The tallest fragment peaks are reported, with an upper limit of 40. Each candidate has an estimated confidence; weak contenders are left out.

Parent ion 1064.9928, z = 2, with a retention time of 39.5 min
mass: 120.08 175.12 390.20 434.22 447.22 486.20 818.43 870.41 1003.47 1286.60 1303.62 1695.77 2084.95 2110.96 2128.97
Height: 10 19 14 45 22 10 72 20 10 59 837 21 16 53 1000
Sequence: [+42.0106]-SLFGYTDPWSDLRDMQR [90%]
Modified residues: acetylation on the N-terminus
Chemical formula: C94H137N25O30S
Precursor error: +1.2 ppm
Cleavages seen: 6 of 16
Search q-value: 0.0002
Protein match: Hsp20/alpha crystallin superfamily protein (ACA1_390590, L8GQ10)
Location: 2-18
Protein's organism: Acanthamoeba castellanii
Observed mass: 2127.971 Da
Order taken from the database: S1-F3, Y5-D7, P8-D11, L12-D14, M15-Q16
Peak assignments: 175.12 y1 | 434.22 y3 | 818.43 y6 | 1303.62 y10 | 390.20 b3 | 447.22 b4 | 1695.77 b14 | 1003.47 y8-17 | 1286.60 y10-17 | 2128.97 precursor | 486.20 internal DPWS | 120.08 imm. F

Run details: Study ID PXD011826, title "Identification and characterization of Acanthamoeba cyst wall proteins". The specimen is from Acanthamoeba castellanii str. Neff. Experimental condition: strain: Neff; material: purified mature cyst walls. For digestion, trypsin was used.